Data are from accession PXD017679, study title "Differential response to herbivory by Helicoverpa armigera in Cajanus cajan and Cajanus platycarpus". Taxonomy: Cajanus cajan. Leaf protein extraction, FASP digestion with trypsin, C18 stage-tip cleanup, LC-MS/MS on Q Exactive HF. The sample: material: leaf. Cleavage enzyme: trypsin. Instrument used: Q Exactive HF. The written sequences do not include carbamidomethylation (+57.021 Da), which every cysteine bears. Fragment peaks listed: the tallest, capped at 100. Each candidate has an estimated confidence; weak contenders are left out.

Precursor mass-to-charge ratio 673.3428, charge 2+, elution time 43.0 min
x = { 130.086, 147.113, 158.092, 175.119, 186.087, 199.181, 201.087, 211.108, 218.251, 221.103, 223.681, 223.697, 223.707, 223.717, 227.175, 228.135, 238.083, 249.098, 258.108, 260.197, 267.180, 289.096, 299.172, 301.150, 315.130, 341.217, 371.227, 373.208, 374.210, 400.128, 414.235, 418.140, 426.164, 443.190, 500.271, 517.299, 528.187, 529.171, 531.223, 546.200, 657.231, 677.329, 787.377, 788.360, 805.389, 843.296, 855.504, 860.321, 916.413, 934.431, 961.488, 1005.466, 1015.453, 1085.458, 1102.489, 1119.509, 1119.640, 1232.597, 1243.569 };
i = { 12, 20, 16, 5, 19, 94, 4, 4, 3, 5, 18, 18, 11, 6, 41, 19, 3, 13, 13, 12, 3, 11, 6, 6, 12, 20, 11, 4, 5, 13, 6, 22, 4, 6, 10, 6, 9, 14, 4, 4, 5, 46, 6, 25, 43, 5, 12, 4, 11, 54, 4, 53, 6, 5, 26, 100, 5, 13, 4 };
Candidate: ILNAEQCQELK
Assignment confidence: 99%
Modified residues: only the fixed ones
Molecular formula: C56H96N16O20S
Calculated mass: 1344.6708 Da
Bonds covered: 9 of 10
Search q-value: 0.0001
Measured neutral mass: 1344.671 Da
Order not fixed by the main ion series: Q8-E9
Fragment matches: y1-NH3 (130.086) | y1 (147.113) | internal-NA-CO (158.092) | internal-NA (186.087) | a2 (199.181) | internal-AE (201.087) | b2 (227.175) | internal-LN (228.135) | internal-EQ (258.108) | y2 (260.197) | internal-QC (289.096) | internal-LNA (299.172) | internal-NAE (315.130) | b3 (341.217) | y3-H2O (371.227) | internal-EQC-H2O (400.128) | internal-EQC (418.140) | internal-NAEQ (443.190) | y4-NH3 (500.271) | y4 (517.299) | internal-CQEL (531.223) | internal-EQCQ (546.200) | y5 (677.329) | y6-H2O (787.377) | y6-NH3 (788.360) | y6 (805.389) | y7-H2O (916.413) | y7 (934.431) | y8 (1005.466) | y9-NH3 (1102.489) | y9 (1119.509) | y10 (1232.597)